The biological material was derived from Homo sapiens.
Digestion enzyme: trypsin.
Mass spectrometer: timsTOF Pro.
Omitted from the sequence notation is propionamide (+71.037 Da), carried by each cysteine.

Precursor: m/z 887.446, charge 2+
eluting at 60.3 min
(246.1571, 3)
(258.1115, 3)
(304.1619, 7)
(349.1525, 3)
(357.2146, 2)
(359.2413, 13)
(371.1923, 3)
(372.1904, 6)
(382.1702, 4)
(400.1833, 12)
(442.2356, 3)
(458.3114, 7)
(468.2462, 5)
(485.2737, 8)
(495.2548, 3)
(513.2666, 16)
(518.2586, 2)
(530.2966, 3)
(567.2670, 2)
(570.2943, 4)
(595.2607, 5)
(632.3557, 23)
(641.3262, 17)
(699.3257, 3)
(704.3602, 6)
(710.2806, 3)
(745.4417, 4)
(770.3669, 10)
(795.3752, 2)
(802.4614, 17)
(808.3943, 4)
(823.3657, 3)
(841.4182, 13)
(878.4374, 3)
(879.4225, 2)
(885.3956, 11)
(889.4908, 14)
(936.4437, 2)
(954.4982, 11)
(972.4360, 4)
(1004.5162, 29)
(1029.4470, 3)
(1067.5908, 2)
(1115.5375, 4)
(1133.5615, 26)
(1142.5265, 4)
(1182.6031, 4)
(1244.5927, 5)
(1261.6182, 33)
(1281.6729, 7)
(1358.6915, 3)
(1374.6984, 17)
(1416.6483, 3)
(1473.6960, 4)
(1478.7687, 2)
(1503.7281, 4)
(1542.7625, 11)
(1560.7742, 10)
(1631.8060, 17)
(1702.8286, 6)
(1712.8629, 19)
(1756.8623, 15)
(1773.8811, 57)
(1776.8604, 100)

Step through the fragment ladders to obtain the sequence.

The neutral mass is 1772.877 Da for the 2+ precursor at m/z 887.446.

y ladder as read from the C-terminus, with water plus a proton (19.018) as the base:
y2 246.1571: +227.1393 = tentatively A + R, or L/I + N, or Q + V, order unknown
y3 359.2413: +113.0842 = L/I
y4 458.3114: +99.0701 = V
y5 632.3557: +174.0443 = C(+71.04)
y6 745.4417: +113.0860 = L/I
y7 802.4614: +57.0197 = G
y8 889.4908: +87.0294 = S
y9 1004.5162: +115.0254 = D
y10 1133.5615: +129.0453 = E
y11 1261.6182: +128.0567 = Q
y12 1374.6984: +113.0802 = L/I
y13 1503.7281: +129.0297 = E
y(n) 1631.8060: +128.0779 = tentatively K, or Q, or A + G, order unknown
y(n) 1702.8286: +71.0226 = A
Gap between the last y ion and the whole peptide (MH+): 71.06 = A

Start at 1.007 (a proton) and follow the b series from the N-terminus:
b(n) 400.1833: +399.1760 = a gap of unknown composition
b(n) 513.2666: +113.0833 = L/I
b(n) 641.3262: +128.0596 = Q
b(n) 770.3669: +129.0407 = E
b(n) 885.3956: +115.0287 = D
b(n) 972.4360: +87.0404 = S
b(n) 1029.4470: +57.0110 = G
b(n) 1142.5265: +113.0795 = L/I

So far the sequence reads AA{128.0779}ELQEDSGLCVL{227.1393}, with masses in place of the unread parts. Read L as L or I.

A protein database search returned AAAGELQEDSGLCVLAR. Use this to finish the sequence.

Gap 128.0779 -> AG (128.059)
Gap 227.1393 -> AR (227.138)
Peptide mass: 1772.873 Da (calculated).

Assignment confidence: almost certain, 99%
Ion assignments: 1773.8811 -> precursor, 1261.6182 -> y11, 1004.5162 -> y9, 1133.5615 -> y10, 632.3557 -> y5, 641.3262 -> b7, 1374.6984 -> y12, 802.4614 -> y7, 1631.8060 -> y15, 513.2666 -> b6, 889.4908 -> y8, 359.2413 -> y3, 400.1833 -> b5, 1542.7625 -> y14-H2O, 885.3956 -> b9, 770.3669 -> b8, 1560.7742 -> y14, 485.2737 -> a6, 458.3114 -> y4, 372.1904 -> a5, 1702.8286 -> y16, 1244.5927 -> y11-NH3, 382.1702 -> b5-H2O, 745.4417 -> y6, 972.4360 -> b10, 1115.5375 -> y10-H2O, 1503.7281 -> y13, 1142.5265 -> b12, 878.4374 -> precursor-H2O++, 1029.4470 -> b11, 246.1571 -> y2, 495.2548 -> b6-H2O, 371.1923 -> int ELQ